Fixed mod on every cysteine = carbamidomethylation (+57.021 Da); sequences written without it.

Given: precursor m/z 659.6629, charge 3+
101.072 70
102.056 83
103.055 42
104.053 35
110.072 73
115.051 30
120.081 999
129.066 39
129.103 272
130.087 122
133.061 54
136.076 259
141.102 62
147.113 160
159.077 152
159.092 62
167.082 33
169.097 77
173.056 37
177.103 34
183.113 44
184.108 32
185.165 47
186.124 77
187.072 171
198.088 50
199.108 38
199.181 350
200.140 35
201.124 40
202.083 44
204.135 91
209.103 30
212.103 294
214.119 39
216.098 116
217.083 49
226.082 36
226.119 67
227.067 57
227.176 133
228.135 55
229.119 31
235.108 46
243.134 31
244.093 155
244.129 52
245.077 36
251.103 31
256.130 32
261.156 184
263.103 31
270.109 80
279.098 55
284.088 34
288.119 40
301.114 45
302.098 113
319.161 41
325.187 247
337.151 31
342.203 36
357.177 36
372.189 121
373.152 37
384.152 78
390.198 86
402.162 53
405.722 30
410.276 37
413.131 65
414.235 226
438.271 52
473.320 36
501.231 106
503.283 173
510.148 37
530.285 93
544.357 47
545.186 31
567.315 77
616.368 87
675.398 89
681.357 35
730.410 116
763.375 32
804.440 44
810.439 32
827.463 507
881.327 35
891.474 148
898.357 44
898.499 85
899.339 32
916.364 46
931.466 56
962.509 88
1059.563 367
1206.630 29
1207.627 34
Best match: ILDQGEDFPASEMARIGK
Posterior probability: 0.99
Calculated mass: 1975.9673 Da
Error: -0.2 ppm
Matched intensity: 41%
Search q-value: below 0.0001
Residues the ladder does not order: Q4-D7, R15-I16
Annotation: 147.113 -> y1, 204.135 -> y2, 473.320 -> y4, 544.357 -> y5, 675.398 -> y6, 804.440 -> y7, 891.474 -> y8, 962.509 -> y9, 1059.563 -> y10, 530.285 -> y10++, 1206.630 -> y11, 227.176 -> b2, 342.203 -> b3, 129.103 -> y1-H2O, 130.087 -> y1-NH3, 186.124 -> y2-H2O, 199.181 -> a2, 256.130 -> internal PAS, 270.109 -> internal ASE-H2O, 284.088 -> internal GED-H2O, 288.119 -> internal ASE, 301.114 -> internal DQG, 302.098 -> internal GED, 357.177 -> internal LDQ, 101.072 -> imm. Q, 102.056 -> imm. E, 104.053 -> imm. M, 120.081 -> imm. F, 1207.627 -> y11 iso1

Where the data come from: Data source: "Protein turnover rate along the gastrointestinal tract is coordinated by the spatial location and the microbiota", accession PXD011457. Species of origin: Mus musculus. Conditions of this sample: fraction: SAX fraction pH 3. The peptides result from digestion with trypsin. Method used for fragmentation: HCD.